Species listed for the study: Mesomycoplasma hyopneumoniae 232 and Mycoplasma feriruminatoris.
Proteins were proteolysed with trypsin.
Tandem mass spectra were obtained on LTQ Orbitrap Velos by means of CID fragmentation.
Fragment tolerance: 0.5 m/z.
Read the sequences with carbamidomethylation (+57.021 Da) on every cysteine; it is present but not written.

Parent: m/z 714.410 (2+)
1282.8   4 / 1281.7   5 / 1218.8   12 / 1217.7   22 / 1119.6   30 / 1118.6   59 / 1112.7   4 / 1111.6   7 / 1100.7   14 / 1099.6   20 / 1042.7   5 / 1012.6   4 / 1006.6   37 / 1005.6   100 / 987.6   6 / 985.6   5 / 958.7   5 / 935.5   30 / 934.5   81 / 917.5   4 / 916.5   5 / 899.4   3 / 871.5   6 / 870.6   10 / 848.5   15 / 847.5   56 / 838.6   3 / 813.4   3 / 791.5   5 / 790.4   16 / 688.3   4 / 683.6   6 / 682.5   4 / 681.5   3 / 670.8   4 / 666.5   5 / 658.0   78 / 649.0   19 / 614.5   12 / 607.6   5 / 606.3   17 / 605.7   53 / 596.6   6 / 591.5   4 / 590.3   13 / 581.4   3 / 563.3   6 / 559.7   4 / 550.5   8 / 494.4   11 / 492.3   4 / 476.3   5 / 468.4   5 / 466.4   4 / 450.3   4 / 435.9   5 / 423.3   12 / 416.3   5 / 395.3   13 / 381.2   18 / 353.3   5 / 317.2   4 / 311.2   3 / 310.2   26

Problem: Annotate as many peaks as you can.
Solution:
1005.6 → y10+
934.5 → y9+
658.0 → y13++
1118.6 → y11+
847.5 → y8+
1006.6 → y10+ isotope
935.5 → y9+ isotope
1119.6 → y11+ isotope
310.2 → b3+
1217.7 → y12+
649.0 → y13-H2O++
790.4 → y7+
848.5 → y8+ isotope
590.3 → y5+
395.3 → a4+
1218.8 → y12+ isotope
423.3 → b4+
494.4 → b5+
563.3 → b6-H2O+
987.6 → y10-H2O+
791.5 → y7+ isotope
916.5 → y9-H2O+
1281.7 → b13+
466.4 → a5+
591.5 → y5+ isotope
1282.8 → b13+ isotope
581.4 → b6+
838.6 → b9+

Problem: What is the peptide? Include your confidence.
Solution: IPVIASGSINSLEK
Confidence in the match: confident
Other contenders: -

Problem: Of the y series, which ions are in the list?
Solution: y5, y7, y8, y9, y10, y11, y12 and y13.